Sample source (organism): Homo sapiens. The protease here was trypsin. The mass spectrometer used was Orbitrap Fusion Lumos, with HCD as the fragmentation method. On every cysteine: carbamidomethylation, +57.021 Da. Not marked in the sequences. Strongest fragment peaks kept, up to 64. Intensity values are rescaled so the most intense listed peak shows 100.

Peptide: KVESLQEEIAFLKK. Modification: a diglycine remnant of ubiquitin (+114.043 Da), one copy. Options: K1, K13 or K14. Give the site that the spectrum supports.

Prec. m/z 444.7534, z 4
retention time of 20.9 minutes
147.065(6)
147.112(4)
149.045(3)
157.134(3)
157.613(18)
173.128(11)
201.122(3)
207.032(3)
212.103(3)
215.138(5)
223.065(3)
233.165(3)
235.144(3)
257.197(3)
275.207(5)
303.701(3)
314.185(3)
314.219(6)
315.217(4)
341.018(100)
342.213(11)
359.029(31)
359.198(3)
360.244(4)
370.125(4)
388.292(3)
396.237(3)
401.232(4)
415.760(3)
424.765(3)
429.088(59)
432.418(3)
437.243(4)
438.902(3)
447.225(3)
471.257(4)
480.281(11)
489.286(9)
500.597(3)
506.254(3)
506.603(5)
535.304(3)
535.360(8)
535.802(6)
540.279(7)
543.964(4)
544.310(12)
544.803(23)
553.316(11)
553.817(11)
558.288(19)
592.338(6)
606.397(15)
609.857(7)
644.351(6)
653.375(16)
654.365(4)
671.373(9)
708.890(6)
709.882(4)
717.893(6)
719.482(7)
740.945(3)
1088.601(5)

Take b_4+ at 558.288, y_5+ at 606.397 and y_11++ at 653.375: this evidence fits K1 and not K13. The observation of b_4+ at 558.288, y_5+ at 606.397 and y_11++ at 653.375 is consistent with K1 and inconsistent with K14. Assigned site K1: K(+114.04)VESLQEEIAFLKK.

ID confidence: 0.99
Peaks accounted for: 544.803 [y_9-NH3++]; 558.288 [b_4+]; 653.375 [y_11++]; 606.397 [y_5+]; 544.310 [y_9-H2O++]; 480.281 [y_8-H2O++]; 342.213 [b_2+]; 553.817 [y_9++ isotope]; 553.316 [y_9++]; 671.373 [b_5+]; 489.286 [y_8++]; 535.360 [y_4+]; 609.857 [y_10++]; 719.482 [y_6+]; 540.279 [b_4-H2O+]; 314.219 [a_2+]; 717.893 [y_12++]; 708.890 [y_12-H2O++]; 275.207 [y_2+]; 1088.601 [y_9-NH3+]; 471.257 [b_3+]; 543.964 [b_13+++]; 360.244 [y_6++]; 147.112 [y_1+]; 388.292 [y_3+]; 257.197 [y_2-H2O+]; 424.765 [y_7++]; 415.760 [y_7-H2O++]; 303.701 [y_5++]